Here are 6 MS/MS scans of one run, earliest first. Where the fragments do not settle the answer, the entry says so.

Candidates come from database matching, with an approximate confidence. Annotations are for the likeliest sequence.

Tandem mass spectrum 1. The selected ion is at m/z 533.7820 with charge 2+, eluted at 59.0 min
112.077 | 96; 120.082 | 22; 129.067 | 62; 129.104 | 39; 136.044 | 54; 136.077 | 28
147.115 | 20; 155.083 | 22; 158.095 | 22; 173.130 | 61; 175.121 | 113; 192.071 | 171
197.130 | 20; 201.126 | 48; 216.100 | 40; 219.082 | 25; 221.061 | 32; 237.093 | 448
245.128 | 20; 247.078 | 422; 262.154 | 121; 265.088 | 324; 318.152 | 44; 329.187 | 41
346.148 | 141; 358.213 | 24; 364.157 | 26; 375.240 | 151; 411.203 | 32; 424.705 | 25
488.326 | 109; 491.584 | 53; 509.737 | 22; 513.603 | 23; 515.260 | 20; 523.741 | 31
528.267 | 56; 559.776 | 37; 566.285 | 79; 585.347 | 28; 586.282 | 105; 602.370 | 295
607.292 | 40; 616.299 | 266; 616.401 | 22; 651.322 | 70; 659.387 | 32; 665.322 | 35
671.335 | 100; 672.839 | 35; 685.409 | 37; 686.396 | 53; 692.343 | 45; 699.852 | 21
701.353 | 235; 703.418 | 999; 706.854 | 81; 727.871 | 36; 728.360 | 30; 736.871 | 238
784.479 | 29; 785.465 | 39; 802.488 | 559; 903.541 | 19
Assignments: a1 (136.04) | y1-NH3 (158.10) | int TV-CO (173.13) | y1 (175.12) | int TV (201.13) | int TN (216.10) | a2 (237.09) | y2-NH3 (245.13) | b2-H2O (247.08) | y2 (262.15) | b2 (265.09) | int TNL (329.19) | b3-H2O (346.15) | y3-NH3 (358.21) | b3 (364.16) | y3 (375.24) | y4 (488.33) | y5-NH3 (585.35) | y5 (602.37) | y6-H2O (685.41) | y6-NH3 (686.40) | b6 (692.34) | y6 (703.42) | y7-H2O (784.48) | y7-NH3 (785.47) | y7 (802.49) | y8 (903.54)
Peptide: M[Dioxidation]TVTNLLSR, 90%
Molecular formula: C43H79N13O16S
Backbone bonds with an ion: 8 of 8
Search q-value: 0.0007
Measured neutral mass: 1065.549 Da

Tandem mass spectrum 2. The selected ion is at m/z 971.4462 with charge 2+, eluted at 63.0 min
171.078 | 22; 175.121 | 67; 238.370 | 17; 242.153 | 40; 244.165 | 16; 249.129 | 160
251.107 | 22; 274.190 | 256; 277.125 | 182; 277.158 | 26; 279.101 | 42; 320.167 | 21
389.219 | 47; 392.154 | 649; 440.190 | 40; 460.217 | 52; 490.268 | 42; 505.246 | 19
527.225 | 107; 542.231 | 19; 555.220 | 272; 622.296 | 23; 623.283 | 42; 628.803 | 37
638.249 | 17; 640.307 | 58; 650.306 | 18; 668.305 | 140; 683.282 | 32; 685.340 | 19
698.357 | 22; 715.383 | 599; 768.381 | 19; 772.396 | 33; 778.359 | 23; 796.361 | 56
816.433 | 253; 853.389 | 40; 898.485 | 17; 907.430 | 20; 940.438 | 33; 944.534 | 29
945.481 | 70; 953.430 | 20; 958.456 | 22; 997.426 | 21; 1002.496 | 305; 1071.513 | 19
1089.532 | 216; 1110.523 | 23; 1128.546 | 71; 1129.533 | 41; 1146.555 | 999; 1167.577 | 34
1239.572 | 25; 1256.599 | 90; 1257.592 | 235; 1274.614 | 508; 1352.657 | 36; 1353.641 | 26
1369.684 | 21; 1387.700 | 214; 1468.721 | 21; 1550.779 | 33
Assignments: y1 (175.12) | int LQ (242.15) | a2 (249.13) | int DY-CO (251.11) | y2 (274.19) | b2 (277.13) | int YL (277.16) | int DY (279.10) | y3 (389.22) | b3 (392.15) | y4 (490.27) | a4 (527.23) | b4 (555.22) | y12-H2O^2 (628.80) | a5 (640.31) | b5 (668.31) | y6-NH3 (698.36) | y6 (715.38) | b6-H2O (778.36) | b6 (796.36) | y7 (816.43) | b7 (853.39) | y8 (945.48) | y9 (1002.50) | y10-H2O (1071.51) | y10 (1089.53) | y11-H2O (1128.55) | y11-NH3 (1129.53) | y11 (1146.56) | y12-H2O (1256.60) | y12-NH3 (1257.59) | y12 (1274.61) | y13-H2O (1369.68) | y13 (1387.70) | y14 (1550.78)
Peptide: M[Dioxidation]LDYLQGSGETPQTDVR, 85%
Molecular formula: C80H128N22O32S
Backbone bonds with an ion: 14 of 16
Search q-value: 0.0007
Measured neutral mass: 1940.878 Da

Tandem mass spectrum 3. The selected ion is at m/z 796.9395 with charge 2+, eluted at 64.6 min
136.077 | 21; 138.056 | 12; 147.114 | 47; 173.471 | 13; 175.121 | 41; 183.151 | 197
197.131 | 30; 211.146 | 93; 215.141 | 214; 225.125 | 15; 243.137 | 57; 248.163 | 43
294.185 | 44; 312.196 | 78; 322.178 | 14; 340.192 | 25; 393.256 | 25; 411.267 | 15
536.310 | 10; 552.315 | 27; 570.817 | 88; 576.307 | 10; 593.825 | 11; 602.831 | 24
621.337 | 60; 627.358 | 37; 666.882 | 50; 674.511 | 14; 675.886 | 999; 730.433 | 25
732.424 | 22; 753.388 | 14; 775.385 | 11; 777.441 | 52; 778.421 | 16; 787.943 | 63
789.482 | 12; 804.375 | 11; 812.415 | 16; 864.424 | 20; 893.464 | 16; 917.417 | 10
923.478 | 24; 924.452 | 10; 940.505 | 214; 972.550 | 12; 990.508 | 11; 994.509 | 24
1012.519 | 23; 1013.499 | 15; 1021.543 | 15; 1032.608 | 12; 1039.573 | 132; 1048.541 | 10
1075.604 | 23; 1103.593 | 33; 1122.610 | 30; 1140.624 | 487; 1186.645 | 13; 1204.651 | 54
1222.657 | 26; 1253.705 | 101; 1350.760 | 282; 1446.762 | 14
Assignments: Imm-Y (136.08) | y1 (147.11) | int IP-CO (183.15) | int IP (211.15) | a2 (215.14) | b2-H2O (225.13) | b2 (243.14) | y2 (248.16) | a3 (312.20) | b3-H2O (322.18) | b3 (340.19) | int PITV (411.27) | b5-H2O (536.31) | y9^2 (570.82) | y5 (621.34) | y10^2 (627.36) | y11-H2O^2 (666.88) | y11^2 (675.89) | int PITVYR (730.43) | y12^2 (732.42) | y6 (777.44) | p-H2O^2 (787.94) | y7-NH3 (923.48) | y7 (940.51) | b8 (972.55) | y8 (1039.57) | y9-H2O (1122.61) | y9 (1140.62) | y10 (1253.71) | y11 (1350.76) | b12 (1446.76)
Peptide: EIPITVYRPM[Dioxidation]ITK, 90%
Molecular formula: C72H121N17O21S
Backbone bonds with an ion: 10 of 12
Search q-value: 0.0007
Measured neutral mass: 1591.864 Da

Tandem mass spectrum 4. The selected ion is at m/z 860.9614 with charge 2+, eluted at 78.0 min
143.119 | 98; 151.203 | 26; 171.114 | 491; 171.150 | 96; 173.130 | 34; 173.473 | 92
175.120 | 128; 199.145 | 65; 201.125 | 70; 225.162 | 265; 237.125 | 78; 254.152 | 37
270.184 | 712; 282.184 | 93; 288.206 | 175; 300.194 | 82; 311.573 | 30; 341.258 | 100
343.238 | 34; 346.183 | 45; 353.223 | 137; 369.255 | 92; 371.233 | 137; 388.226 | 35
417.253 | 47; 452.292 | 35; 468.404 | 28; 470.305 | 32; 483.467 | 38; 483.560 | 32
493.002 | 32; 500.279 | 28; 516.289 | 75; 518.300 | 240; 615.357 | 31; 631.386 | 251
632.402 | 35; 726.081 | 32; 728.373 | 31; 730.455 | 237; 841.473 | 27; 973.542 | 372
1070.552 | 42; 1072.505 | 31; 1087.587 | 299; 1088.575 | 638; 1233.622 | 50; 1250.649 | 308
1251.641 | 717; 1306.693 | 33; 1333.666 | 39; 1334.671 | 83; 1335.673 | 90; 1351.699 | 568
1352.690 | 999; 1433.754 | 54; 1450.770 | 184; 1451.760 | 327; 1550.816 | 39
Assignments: a2 (143.12) | b2 (171.11) | int VV-CO (171.15) | int VT-CO (173.13) | y1 (175.12) | int VV (199.15) | int VT (201.13) | b3 (270.18) | int VVT-H2O (282.18) | y2 (288.21) | int VVT (300.19) | a4 (341.26) | b4 (369.26) | int AVVT (371.23) | y3 (417.25) | b5-H2O (452.29) | b5 (470.31) | y4 (518.30) | b6-H2O (615.36) | y5 (631.39) | y6 (730.46) | y8 (973.54) | y9-H2O (1070.55) | y9 (1088.58) | y10-H2O (1233.62) | y10 (1251.64) | y11-H2O (1334.67) | y11-NH3 (1335.67) | y11 (1352.69) | y12-H2O (1433.75) | y12 (1451.76) | y13 (1550.82)
Peptide: VAVVTYN[Deamidated]NEVITEIR, 98%
Molecular formula: C76H125N19O26
Backbone bonds with an ion: 12 of 14
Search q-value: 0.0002
Measured neutral mass: 1719.908 Da

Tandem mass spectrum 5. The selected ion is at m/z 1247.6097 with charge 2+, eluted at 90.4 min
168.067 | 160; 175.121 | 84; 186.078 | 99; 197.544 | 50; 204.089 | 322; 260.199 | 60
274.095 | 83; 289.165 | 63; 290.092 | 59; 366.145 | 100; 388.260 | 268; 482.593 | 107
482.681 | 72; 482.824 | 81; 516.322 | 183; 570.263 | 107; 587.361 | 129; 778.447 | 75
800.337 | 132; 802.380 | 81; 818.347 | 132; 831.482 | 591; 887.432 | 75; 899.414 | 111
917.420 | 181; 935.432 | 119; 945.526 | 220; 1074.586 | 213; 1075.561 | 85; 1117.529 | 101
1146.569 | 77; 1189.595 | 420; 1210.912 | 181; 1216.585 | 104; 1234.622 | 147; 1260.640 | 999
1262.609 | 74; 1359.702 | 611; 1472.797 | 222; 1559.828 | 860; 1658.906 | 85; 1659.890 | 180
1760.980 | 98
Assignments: y2 (260.20) | y4 (388.26) | y5 (516.32) | b7-H2O (570.26) | y6 (587.36) | b9-H2O (818.35) | y8 (831.48) | b10-H2O (917.42) | b10 (935.43) | y9 (945.53) | y10 (1074.59) | b12-H2O (1117.53) | y11 (1189.60) | b13-H2O (1216.59) | b13 (1234.62) | y12 (1260.64) | y13 (1359.70) | y14 (1472.80) | y15 (1559.83) | y16 (1658.91)
Peptide: VSN[Deamidated]GAGTM[Oxidation]TVSLVADENPFAQGALK, 90%
Molecular formula: C106H172N28O39S
Backbone bonds with an ion: 13 of 24
Measured neutral mass: 2493.205 Da

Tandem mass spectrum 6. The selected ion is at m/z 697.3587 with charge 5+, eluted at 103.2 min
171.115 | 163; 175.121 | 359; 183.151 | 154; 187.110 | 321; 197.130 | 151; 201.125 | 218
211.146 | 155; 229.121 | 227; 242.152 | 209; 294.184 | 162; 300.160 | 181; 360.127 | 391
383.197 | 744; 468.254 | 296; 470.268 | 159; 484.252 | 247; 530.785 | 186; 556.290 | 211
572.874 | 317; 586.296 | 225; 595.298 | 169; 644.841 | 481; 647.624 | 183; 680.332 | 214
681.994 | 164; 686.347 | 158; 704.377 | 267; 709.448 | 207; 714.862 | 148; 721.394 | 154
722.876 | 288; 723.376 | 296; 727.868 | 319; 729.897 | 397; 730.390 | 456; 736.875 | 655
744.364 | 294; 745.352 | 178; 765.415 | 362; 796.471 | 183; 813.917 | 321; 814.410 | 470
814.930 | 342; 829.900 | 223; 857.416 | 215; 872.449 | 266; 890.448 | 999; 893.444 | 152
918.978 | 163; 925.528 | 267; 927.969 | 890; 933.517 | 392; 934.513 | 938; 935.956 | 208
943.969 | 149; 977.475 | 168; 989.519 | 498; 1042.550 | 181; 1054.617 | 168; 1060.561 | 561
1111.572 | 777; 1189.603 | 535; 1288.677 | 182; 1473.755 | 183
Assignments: int GL (171.12) | int PL-CO (183.15) | int VS (187.11) | int LD-CO (201.13) | int PL (211.15) | int LD (229.12) | int AGI (242.15) | y2 (294.18) | int VEA (300.16) | int PGLD (383.20) | y4 (468.25) | y10^2 (530.79) | b10^2 (556.29) | y11-H2O^2 (586.30) | y11^2 (595.30) | y12^2 (644.84) | b12^2 (686.35) | y6 (704.38) | y14-NH3^2 (721.39) | b13-H2O^2 (727.87) | y14^2 (729.90) | b13^2 (736.88) | y15^2 (765.42) | b15^2 (813.92) | y16^2 (814.93) | y17^2 (872.45) | y8 (890.45) | b17-H2O^2 (918.98) | b17^2 (927.97) | y9 (989.52) | y10-H2O (1042.55) | y10 (1060.56) | b10 (1111.57) | y11 (1189.60) | y12 (1288.68)
Peptide: SGTHNM[Dioxidation]KPLLPYTPGLDVAGIVEAVGEHVSSFK, 35%
Measured neutral mass: 3481.757 Da

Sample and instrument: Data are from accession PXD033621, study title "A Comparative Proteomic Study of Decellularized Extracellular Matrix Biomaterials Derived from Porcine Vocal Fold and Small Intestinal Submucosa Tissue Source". Organism of origin: Sus scrofa. Recorded for this sample: material: small intestinal submucosa; treatment: decellularized (commercial). Protease: trypsin. Instrument for these spectra: Orbitrap Fusion.